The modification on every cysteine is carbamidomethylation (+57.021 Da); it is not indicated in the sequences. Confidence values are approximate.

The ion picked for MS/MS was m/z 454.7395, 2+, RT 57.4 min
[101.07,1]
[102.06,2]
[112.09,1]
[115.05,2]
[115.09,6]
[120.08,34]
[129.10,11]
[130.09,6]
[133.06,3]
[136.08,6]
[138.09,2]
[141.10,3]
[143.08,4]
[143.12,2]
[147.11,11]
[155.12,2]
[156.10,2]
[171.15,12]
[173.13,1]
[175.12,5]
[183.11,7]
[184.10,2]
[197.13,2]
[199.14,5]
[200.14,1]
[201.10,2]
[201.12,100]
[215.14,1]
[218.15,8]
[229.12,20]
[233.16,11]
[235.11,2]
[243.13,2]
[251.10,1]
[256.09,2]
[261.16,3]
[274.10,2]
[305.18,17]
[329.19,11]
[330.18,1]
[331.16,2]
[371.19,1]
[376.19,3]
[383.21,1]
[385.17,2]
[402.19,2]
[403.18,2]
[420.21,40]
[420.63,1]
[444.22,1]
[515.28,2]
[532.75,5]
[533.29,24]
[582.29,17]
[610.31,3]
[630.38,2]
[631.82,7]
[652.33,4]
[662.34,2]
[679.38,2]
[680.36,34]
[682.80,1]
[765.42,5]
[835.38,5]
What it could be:
1. DLFIN(deam)SAK, probability 99%
Modified residues: deamidation on N5
Formula: C41H65N9O14
Theoretical neutral mass: 907.4651 Da
Error: -0.7 ppm
Share of listed intensity explained: 69%
Bonds covered: 6 of 7
Measured neutral mass: 907.464 Da
Peak labels: 147.11 y1 +K, 218.15 y2 +A, 305.18 y3 +S, 420.21 y4 +N(deam), 533.29 y5 +I, 680.36 y6 +F, 229.12 b2 +DL, 376.19 b3 +F, 129.10 y1-H2O, 130.09 y1-NH3, 200.14 y2-H2O, 402.19 y4-H2O, 403.18 y4-NH3, 515.28 y5-H2O, 662.34 y6-H2O, 201.12 a2, 233.16 LF-CO internal, 256.09 N(deam)SA-H2O internal, 261.16 LF internal, 274.10 N(deam)SA internal, 120.08 Imm-F

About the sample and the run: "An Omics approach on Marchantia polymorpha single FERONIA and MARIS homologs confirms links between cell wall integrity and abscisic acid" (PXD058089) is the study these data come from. The sample comes from Marchantia polymorpha. Thalli with rhizoids ground, urea/DTT extraction, chloroform-methanol precipitation, trypsin digest; pooled library SCX StageTip fractionation; EASY-nLC 1200 C18 nanoLC, Q Exactive Plus, data-dependent Top15 HCD. Conditions of this sample: run type: fraction series; material: thallus with rhizoids; pooled conditions: Tak-1, Tak-2, Mpfer-1, Mpmri-1; extract: strong cation exchange fractionation; fraction: SCX fraction 5. The proteins had been digested by trypsin. Spectra from Q Exactive Plus, fragmentation method HCD.